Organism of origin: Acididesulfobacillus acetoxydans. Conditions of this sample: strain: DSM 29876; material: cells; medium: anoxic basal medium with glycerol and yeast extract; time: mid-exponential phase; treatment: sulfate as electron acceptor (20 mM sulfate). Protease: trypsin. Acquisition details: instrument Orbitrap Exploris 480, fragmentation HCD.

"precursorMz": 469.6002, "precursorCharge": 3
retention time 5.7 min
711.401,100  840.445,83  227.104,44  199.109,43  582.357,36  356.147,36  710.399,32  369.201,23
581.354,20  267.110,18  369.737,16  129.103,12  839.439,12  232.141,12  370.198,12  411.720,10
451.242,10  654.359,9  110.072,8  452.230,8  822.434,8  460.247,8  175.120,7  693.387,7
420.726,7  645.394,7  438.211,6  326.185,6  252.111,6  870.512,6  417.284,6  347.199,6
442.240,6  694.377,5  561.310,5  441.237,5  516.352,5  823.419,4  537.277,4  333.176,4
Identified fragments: 417.284 y4, 516.352 y5, 645.394 y6, 870.512 y8, 561.310 y10(2+), 654.359 y12(2+), 537.277 b5, 129.103 y1-18, 110.072 immonium H
Ranked matches:
* VSVHNPQEVAKAK	90%
Precursor error: +7.8 ppm | Share of listed intensity explained: 9% | From protein: Ketoisovalerate oxidoreductase subunit VorA (DEACI_2535, A0A8S0XY86) | Protein's organism: Acididesulfobacillus acetoxydans | Observed mass: 1405.779 Da
Probable second peptide in the scan: PEEIVHGR (2+, m/z 468.75): 175.120 y1, 227.104 b2, 232.141 y2, 356.147 b3, 369.201 y3, 581.354 y5, 710.399 y6, 839.439 y7